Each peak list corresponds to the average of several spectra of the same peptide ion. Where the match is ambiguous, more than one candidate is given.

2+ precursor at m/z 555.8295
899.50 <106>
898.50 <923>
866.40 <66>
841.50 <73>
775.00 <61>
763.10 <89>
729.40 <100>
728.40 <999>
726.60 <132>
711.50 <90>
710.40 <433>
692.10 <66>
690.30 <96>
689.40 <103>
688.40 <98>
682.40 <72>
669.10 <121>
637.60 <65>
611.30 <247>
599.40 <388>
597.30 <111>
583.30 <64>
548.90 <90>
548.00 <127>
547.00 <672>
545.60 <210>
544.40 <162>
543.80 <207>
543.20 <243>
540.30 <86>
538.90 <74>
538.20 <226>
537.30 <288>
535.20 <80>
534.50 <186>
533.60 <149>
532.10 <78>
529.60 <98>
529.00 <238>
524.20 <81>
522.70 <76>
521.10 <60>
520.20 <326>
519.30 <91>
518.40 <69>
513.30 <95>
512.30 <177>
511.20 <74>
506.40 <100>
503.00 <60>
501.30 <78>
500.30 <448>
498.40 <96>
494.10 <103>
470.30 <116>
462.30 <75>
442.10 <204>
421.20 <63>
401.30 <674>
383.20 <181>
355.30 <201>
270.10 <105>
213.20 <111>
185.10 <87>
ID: VIGIEVVPER, probability 0.99
Mods: none
Protein: Zinc-type alcohol dehydrogenase-like protein C1198.01 (SPBC1198.01, Q9P6I8)
Residues whose order the peaks leave open: P8-R10
Assigned peaks: y6+ (728.40), y8+ (898.50), y3+ (401.30), prec-H2O++ (547.00), y4+ (500.30), b7+ (710.40), y5+ (599.40), b6+ (611.30), a4+ (355.30), b4+ or y3-H2O+ (383.20), b5+ (512.30), b2+ (213.20), y8+ iso1 (899.50), b3+ (270.10), y9++ (506.40), y6+ iso1 (729.40), b7+ iso1 (711.50), a2+ (185.10), y4+ iso1 (501.30), y7+ (841.50), a7+ (682.40), a6+ (583.30), y7++ (421.20)

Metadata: Species sampled: Schizosaccharomyces pombe. Ions fragmented via CID. Fragments were measured at unit resolution, so match them within 0.5 m/z.